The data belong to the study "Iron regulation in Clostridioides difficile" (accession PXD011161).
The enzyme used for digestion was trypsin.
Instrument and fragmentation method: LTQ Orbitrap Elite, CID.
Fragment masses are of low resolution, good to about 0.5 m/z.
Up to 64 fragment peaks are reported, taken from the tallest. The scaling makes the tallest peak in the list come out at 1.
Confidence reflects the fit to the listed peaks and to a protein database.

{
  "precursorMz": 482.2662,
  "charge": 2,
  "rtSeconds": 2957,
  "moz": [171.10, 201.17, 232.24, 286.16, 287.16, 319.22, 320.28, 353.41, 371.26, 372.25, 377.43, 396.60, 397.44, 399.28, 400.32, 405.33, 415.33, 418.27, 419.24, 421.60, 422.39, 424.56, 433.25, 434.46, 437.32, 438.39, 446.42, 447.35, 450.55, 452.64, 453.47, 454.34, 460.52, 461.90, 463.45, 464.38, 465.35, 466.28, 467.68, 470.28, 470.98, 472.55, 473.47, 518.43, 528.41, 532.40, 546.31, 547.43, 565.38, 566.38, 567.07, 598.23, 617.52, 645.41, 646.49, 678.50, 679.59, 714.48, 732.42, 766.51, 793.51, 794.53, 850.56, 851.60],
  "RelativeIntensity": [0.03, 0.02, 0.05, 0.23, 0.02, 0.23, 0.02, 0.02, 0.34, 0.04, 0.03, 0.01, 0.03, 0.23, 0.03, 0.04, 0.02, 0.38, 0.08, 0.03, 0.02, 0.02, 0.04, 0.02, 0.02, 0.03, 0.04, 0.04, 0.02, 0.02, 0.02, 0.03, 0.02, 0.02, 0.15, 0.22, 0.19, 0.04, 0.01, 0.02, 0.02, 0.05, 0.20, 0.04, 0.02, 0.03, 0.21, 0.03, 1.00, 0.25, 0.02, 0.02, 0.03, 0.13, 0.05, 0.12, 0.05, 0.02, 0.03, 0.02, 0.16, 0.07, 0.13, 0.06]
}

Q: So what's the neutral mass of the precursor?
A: 962.518 Da. Working: subtract the proton mass 1.00728 from the m/z, then multiply by 2.

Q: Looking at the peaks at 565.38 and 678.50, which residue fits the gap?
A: The separation is 113.12, consistent with leucine or isoleucine (L/I) at residue mass 113.08.

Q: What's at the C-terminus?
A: Arginine (R).

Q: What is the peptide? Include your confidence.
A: IGDIFVSGR (99%)

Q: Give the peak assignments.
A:
m/z 171.10: b2
m/z 232.24: y2
m/z 286.16: b3
m/z 319.22: y3
m/z 371.26: a4
m/z 399.28: b4
m/z 418.27: y4
m/z 419.24: y4 13C
m/z 473.47: p-18^2
m/z 546.31: b5
m/z 565.38: y5
m/z 566.38: y5 13C
m/z 645.41: b6
m/z 646.49: b6 13C
m/z 678.50: y6
m/z 679.59: y6 13C
m/z 714.48: b7-18
m/z 732.42: b7
m/z 793.51: y7
m/z 794.53: y7 13C
m/z 850.56: y8
m/z 851.60: y8 13C

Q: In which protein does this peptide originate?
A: DUF975 family protein (KRQ00_003307, A0A9P3U011), residues 77 to 85 (other genes whose proteins hold it: 2).

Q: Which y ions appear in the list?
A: y2, y3, y4, y5, y6, y7 and y8.